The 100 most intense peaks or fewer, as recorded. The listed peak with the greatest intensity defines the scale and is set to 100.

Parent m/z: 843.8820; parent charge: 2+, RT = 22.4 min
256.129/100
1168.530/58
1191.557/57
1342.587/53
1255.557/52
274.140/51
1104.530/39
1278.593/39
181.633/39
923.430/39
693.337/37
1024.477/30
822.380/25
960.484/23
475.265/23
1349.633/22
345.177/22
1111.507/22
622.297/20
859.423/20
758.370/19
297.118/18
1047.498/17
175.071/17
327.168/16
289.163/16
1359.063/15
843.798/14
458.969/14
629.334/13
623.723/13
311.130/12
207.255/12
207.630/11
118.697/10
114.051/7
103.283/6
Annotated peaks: 289.163 -> y2, 475.265 -> y4, 622.297 -> y5, 693.337 -> y6, 822.380 -> y7, 923.430 -> y8, 1024.477 -> y9, 1111.507 -> y10, 1168.530 -> y11, 1255.557 -> y12, 1342.587 -> y13, 175.071 -> b2, 274.140 -> b3, 345.177 -> b4, 629.334 -> y6-CH4SO, 859.423 -> y8-CH4SO, 1104.530 -> y11-CH4SO, 1191.557 -> y12-CH4SO, 1278.593 -> y13-CH4SO, 1349.633 -> y14-CH4SO, 256.129 -> b3-H2O, 327.168 -> b4-H2O
Peptide: SSVASSGSTTEAM[+15.9949]SVNR
How sure: very strong, 99%
Runners-up: -
Mods: oxidation on M13
Molecular formula: C64H111N21O30S
Calculated monoisotopic mass: 1685.7526 Da
Precursor mass error: -1.9 ppm
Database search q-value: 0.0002
Measured neutral mass: 1685.749 Da
Order taken from the database: S14-V15, N16-R17

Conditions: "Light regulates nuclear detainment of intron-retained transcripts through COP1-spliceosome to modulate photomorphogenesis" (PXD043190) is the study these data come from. The specimen is from Arabidopsis thaliana. The sample: genotype: DCS3 overexpression (HA tag); treatment: immunoprecipitation bait DCS3 (HA tag). Proteolysis was carried out with trypsin. Fragmentation by HCD; spectra measured on Orbitrap Fusion.